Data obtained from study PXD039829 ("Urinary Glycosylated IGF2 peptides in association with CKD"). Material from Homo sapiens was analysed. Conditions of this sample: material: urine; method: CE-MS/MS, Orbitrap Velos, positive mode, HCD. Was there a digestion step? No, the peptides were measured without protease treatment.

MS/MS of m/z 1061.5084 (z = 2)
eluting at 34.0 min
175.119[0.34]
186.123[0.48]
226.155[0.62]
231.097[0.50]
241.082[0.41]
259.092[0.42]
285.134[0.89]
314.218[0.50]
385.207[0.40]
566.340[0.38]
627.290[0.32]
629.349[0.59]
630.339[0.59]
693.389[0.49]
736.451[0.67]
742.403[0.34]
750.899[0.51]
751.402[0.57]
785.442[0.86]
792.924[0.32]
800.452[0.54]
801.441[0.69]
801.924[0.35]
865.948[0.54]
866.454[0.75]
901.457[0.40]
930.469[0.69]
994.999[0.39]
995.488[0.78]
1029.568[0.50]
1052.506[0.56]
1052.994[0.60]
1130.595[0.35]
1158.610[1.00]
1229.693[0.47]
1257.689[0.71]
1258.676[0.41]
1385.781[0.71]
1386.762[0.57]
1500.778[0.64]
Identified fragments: 186.12: b(2); 314.22: b(3); 629.35: b(5); 785.44: b(6); 1029.57: b(8); 1158.61: b(9); 1257.69: b(10); 1385.78: b(11); 693.39: b(11)(2+); 1500.78: b(12); 750.90: b(12)(2+); 801.44: b(13)(2+); 865.95: b(14)(2+); 930.47: b(15)(2+); 995.00: b(16)(2+); 742.40: b(12)-NH3(2+); 792.92: b(13)-NH3(2+); 1052.51: prec-H2O(2+); 1052.99: prec-NH3(2+); 231.10: int(TE); 241.08: int(EE-H2O); 259.09: int(EE); 751.40: b(12)(2+) M+1; 866.45: b(14)(2+) M+1
Proposed sequence: KGKWERPFEVKDTEEED
Match confidence: very strong, 99%
Calculated monoisotopic mass: 2121.0015 Da; Mass error: +0.4 ppm; Matched intensity: 63%; Bond coverage: 13 of 16; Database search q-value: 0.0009; Source protein: Alpha-1-antitrypsin (SERPINA1, P01009); Protein positions: 215-231; Species: Homo sapiens; Neutral mass: 2121.002 Da; Order not fixed by the main ion series: K1-G2, W4-E5, P7-F8